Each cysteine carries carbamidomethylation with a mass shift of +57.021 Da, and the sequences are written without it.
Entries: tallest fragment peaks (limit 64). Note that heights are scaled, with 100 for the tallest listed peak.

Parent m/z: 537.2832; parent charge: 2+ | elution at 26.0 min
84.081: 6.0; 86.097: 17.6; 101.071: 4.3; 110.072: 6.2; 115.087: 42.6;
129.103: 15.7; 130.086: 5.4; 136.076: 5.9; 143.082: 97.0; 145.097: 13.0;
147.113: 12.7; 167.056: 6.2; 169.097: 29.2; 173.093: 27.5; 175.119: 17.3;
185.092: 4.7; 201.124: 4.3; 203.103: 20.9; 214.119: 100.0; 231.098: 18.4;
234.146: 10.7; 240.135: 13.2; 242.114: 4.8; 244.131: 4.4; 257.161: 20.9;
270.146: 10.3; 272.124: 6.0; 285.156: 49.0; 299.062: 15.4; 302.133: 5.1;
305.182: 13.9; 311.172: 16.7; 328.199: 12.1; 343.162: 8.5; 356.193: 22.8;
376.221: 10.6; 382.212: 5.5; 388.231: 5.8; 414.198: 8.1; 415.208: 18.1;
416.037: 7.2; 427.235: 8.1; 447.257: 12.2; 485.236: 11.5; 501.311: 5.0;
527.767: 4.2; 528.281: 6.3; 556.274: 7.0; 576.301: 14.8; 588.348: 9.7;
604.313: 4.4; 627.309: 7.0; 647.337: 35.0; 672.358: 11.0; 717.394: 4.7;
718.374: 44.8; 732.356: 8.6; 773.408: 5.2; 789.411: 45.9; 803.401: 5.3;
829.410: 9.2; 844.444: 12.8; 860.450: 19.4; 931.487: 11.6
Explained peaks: y(1) 147.113, y(2) 234.146, y(3) 305.182, y(4) 376.221, y(5) 447.257, y(6) 576.301, y(7) 647.337, y(8) 718.374, y(9) 789.411, y(10) 860.450, y(11) 931.487, b(2) 143.082, b(3) 214.119, b(4) 285.156, b(5) 356.193, b(6) 427.235, b(8) 627.309, y(1)-H2O 129.103, y(1)-NH3 130.086, a(2) 115.087, a(4) 257.161, a(5) 328.199, precursor-H2O^2 528.281, internal-AAE 272.124, internal-AAAE 343.162, imm K-NH3 84.081
Proposed peptides: {"AAAAAAAEAAASK": "99%"}
Calculated monoisotopic mass: 1072.5513 Da; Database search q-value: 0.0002; From protein: Uncharacterized protein (Esi_0159_0041, D7FLE5); Taxon: Ectocarpus siliculosus; Measured neutral mass: 1072.552 Da; Order not fixed by the main ion series: none

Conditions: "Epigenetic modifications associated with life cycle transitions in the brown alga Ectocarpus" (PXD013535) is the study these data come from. Organism of origin: Ectocarpus siliculosus. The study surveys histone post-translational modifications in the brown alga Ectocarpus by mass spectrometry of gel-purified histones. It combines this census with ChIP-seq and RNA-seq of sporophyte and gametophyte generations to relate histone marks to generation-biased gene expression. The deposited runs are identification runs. Sample conditions: strain: Ec32; material: histones from isolated nuclei; extract: acid-extracted histones, SDS-PAGE gel band, protease digest. enzyme=trypsin. Precursors were fragmented using HCD; instrument: Q Exactive HF-X.